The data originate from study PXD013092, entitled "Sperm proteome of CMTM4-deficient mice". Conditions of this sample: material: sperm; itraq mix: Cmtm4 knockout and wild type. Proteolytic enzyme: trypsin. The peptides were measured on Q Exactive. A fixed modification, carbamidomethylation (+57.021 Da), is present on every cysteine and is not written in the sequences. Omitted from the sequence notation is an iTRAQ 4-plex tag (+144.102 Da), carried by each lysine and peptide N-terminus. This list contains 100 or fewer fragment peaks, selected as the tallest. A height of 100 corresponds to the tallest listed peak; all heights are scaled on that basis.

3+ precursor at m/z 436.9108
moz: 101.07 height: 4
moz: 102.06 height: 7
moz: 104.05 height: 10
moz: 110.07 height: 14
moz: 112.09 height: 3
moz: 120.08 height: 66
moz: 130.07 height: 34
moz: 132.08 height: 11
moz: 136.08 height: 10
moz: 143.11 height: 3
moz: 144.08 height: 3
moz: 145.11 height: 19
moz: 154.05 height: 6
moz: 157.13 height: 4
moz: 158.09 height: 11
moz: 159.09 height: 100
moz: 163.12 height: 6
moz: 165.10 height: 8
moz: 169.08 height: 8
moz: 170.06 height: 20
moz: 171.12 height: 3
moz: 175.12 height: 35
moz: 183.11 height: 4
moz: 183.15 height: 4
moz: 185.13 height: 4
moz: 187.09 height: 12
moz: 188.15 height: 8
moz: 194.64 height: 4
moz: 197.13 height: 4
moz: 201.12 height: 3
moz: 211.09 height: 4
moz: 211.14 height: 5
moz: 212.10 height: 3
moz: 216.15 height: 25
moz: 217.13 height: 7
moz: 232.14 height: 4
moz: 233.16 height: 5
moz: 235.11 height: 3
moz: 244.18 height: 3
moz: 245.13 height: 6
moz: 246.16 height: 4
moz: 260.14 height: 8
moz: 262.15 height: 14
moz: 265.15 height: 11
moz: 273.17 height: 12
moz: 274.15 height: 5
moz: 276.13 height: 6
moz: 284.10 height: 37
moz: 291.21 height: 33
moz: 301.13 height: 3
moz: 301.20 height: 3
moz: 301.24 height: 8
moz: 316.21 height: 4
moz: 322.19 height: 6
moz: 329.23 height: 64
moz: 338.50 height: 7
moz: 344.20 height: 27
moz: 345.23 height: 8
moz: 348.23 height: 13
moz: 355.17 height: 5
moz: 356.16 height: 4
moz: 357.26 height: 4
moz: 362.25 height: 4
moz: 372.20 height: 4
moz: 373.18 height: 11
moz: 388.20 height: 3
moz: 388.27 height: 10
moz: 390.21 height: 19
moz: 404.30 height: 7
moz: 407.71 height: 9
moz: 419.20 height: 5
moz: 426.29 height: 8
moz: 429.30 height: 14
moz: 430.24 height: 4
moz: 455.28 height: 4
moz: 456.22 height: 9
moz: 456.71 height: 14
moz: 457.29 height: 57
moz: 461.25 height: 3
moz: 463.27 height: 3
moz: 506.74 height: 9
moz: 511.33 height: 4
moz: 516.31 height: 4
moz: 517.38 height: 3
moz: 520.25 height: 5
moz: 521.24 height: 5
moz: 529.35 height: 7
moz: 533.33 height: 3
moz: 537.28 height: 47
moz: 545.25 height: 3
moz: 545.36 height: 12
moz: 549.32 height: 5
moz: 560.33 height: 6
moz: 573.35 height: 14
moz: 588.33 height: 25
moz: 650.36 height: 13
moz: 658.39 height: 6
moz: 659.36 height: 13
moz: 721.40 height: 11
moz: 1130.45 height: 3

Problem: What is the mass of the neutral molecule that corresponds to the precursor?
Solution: From (m/z − 1.00728) × 3 we get 1307.711 Da.

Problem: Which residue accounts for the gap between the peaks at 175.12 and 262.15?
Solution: The two peaks differ by 87.03; this matches serine (S), residue mass 87.03.

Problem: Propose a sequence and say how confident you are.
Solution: QALMALFQSR
Probability: 0.99

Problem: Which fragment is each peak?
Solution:
m/z 101.07: immonium Q
m/z 104.05: immonium M
m/z 112.09: immonium R-NH3
m/z 120.08: immonium F
m/z 145.11: cleaved tag
m/z 158.09: y1-NH3
m/z 175.12: y1
m/z 245.13: y2-NH3
m/z 260.14: y4-H2O^2+
m/z 262.15: y2
m/z 273.17: b1
m/z 316.21: a2
m/z 344.20: b2
m/z 372.20: y3-H2O
m/z 373.18: y3-NH3
m/z 390.21: y3
m/z 429.30: a3
m/z 457.29: b3
m/z 520.25: y4-NH3
m/z 537.28: y4
m/z 560.33: a4
m/z 588.33: b4
m/z 650.36: y5
m/z 659.36: b5
m/z 721.40: y6

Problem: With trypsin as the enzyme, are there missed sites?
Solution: Count: 0.

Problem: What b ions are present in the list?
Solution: b1, b2, b3, b4 and b5.

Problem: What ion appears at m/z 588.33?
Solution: You are looking at b4 at m/z 588.33, which corresponds to the first 4 residues (QALM), charge 1+.